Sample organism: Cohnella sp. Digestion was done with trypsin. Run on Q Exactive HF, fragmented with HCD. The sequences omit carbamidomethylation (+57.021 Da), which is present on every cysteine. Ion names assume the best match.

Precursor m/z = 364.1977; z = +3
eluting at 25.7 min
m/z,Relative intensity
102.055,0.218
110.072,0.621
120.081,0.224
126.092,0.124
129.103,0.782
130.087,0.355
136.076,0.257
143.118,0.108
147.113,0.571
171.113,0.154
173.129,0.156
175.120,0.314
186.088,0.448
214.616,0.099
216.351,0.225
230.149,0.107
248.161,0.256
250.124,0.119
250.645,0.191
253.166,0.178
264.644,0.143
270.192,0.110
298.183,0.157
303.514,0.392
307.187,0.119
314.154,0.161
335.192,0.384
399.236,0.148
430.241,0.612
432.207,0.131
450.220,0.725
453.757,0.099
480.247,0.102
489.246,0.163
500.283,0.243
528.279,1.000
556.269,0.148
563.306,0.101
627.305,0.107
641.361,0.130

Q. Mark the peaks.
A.
y1 +K: 147.113
y2 +T: 248.161
y3 +S: 335.192
y4 +D: 450.220
y5 +L: 563.306
y8++ +REE: 489.246
b2 +IR: 270.192
b3 +E: 399.236
b4 +E: 528.279
b4++: 264.644
b5 +L: 641.361
y1-H2O: 129.103
y1-NH3: 130.087
y2-H2O: 230.149
y4-H2O: 432.207
y8-H2O++: 480.247
b2-NH3: 253.166
a4: 500.283
imm. E: 102.055

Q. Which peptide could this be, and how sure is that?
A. IREELDSTK (confident)